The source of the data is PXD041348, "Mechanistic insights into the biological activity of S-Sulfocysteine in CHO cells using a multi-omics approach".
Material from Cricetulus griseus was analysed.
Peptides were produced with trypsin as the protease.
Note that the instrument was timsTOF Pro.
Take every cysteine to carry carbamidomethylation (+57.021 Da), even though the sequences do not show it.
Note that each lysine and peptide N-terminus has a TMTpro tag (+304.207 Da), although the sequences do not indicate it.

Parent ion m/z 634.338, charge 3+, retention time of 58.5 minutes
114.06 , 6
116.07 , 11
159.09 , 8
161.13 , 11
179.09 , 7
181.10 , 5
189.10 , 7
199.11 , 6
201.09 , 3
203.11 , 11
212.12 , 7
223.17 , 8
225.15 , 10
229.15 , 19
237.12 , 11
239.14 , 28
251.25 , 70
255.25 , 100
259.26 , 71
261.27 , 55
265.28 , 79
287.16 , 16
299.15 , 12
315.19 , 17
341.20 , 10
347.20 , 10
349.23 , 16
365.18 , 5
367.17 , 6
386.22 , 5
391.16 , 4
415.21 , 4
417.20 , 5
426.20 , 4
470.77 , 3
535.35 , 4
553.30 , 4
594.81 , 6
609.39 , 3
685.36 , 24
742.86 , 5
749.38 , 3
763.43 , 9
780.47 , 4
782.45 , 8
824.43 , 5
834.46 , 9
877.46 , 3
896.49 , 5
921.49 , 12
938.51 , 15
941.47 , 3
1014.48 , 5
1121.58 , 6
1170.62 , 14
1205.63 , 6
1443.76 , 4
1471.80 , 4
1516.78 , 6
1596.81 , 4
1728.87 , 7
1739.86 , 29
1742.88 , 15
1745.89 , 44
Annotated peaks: 386.22 is y_3+ +PNR | 685.36 is y_6+ +PTT | 938.51 is y_8+ +PR | 763.43 is b_4+ | 834.46 is b_5+ +A | 824.43 is y_7-NH3+ | 921.49 is y_8-NH3+ | 1121.58 is y_10-NH3+
Candidate: LSEEAEPRPTTPNR - 0.90
PTMs: only the fixed ones | Chemical formula: C74[13C]7H134N22[15N]2O28 | Calculated mass: 1899.9975 Da | Intensity explained: 9% | Order not fixed by the main ion series: L1-E4, P7-R8, P9-T11, P12-R14